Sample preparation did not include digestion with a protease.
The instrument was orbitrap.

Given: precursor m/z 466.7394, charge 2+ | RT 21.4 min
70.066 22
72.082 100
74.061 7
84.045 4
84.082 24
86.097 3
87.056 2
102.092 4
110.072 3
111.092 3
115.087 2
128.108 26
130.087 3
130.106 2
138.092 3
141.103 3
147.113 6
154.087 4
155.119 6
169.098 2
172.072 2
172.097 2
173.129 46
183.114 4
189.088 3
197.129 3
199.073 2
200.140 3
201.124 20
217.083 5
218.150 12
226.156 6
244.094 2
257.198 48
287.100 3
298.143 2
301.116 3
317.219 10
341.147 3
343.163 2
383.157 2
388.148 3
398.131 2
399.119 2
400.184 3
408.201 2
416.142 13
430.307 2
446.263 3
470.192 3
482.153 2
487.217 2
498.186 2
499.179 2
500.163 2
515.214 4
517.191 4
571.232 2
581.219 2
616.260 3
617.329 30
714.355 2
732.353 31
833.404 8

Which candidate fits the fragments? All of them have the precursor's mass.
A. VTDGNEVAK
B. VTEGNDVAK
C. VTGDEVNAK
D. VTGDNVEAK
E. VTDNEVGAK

A. Matches (b and y ions) = 10 for A, 7 for B, 5 for C, 7 for D and 6 for E.

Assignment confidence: 0.99
Identified fragments: 72.082 -> imm. V, 74.061 -> imm. T, 84.045 -> imm. E-H2O, 84.082 -> imm. K-NH3, 87.056 -> imm. N, 130.087 -> y1-NH3, 147.113 -> y1, 172.072 -> internal GN, 173.129 -> a2, 183.114 -> b2-H2O, 189.088 -> internal TD-CO, 199.073 -> internal TD-H2O, 200.140 -> y2-H2O, 201.124 -> b2, 217.083 -> internal TD, 218.150 -> y2, 244.094 -> internal NE, 287.100 -> internal DGN, 298.143 -> b3-H2O, 301.116 -> internal GNE, 317.219 -> y3, 343.163 -> internal NEV, 388.148 -> internal TDGN, 400.184 -> internal GNEV, 408.201 -> y8-H2O(2+), 416.142 -> internal DGNE, 446.263 -> y4, 470.192 -> b5-NH3, 487.217 -> b5, 616.260 -> b6, 617.329 -> y6, 732.353 -> y7, 833.404 -> y8